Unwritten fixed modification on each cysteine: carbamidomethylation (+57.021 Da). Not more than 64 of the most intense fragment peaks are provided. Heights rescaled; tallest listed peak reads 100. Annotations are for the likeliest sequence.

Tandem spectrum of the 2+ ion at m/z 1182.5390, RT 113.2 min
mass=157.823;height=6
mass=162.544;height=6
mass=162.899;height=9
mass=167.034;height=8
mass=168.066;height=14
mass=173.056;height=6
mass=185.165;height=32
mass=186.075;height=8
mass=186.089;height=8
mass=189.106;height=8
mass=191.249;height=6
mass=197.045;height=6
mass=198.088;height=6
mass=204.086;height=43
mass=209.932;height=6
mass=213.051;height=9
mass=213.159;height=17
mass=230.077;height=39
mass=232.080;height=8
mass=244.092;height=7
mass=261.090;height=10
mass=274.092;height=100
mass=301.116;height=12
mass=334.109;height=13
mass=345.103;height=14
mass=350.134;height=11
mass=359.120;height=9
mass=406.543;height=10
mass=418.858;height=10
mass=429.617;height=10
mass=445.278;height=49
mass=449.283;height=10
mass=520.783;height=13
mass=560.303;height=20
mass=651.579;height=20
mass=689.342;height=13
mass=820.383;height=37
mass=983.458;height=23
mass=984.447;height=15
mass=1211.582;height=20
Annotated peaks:
185.165 a2
213.159 b2
301.116 internal DGQ
345.103 internal NDD
350.134 internal YAD
359.120 internal DDQ
445.278 y4
560.303 y5
689.342 y6
820.383 y7
983.458 y8
1211.582 y10
Peptide: IVNDDQSFYADIYMEDGQIK
Certainty: fairly confident
Modified residues: none
Elemental formula: C104H154N24O37S
Precursor error: +0.3 ppm
Matched intensity: 38%
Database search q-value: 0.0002

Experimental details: Digest: trypsin. The instrument was Q Exactive.